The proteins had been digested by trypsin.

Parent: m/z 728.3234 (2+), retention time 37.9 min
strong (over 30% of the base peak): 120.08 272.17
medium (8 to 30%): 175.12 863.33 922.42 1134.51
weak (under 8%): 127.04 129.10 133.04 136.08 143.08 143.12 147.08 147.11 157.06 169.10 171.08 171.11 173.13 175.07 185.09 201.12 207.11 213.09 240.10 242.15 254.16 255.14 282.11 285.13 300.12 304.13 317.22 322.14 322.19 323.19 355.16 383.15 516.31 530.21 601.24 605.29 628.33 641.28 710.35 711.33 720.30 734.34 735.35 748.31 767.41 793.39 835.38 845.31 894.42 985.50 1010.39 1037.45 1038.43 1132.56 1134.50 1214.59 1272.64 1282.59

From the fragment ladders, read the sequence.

Precursor m/z 728.3234 at 2+ works out to 1454.632 Da neutral mass.

Start at 19.018 (water plus a proton) and follow the y series from the C-terminus:
y1 175.12: +156.10 = R
y2 272.17: +97.05 = P
y 605.29: +333.12 = maybe M(+15.99) + W; order not shown
y 734.34: +129.05 = E
y 835.38: +101.04 = T
y 922.42: +87.04 = S
y 1037.45: +115.03 = D
y 1134.51: +97.06 = P
Difference between MH+ and the last y ion: 321.13 = a gap, left open

For the b series, read from the N-terminus and start from a proton (1.007):
b2 175.07: +174.06 = a mass that would fit S + S
b3 322.14: +147.07 = F

These singly charged ions give only part of the sequence: [174.06 Da]FPDSTE[333.12 Da]PR.

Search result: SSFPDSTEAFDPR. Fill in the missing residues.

174.06 = SS (calculated 174.064)
333.12 = AFD (calculated 333.132)
The peptide's calculated mass is 1454.631 Da.

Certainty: 0.99
Assignments: y2 = 272.17, imm F = 120.08, y10 = 1134.51, y8 = 922.42, y1 = 175.12, y9 = 1037.45, b3-H2O = 304.13, y7 = 835.38, int. PD = 213.09, y5 = 605.29, int. PDS = 300.12, y6 = 734.34, int. PD-CO = 185.09, a2 = 147.08, int. PDSTE = 530.21, int. PDSTEA = 601.24, b2 = 175.07, y2-NH3 = 255.14, b2-H2O = 157.06, int. PDS-H2O = 282.11, b3 = 322.14, y11²⁺ = 641.28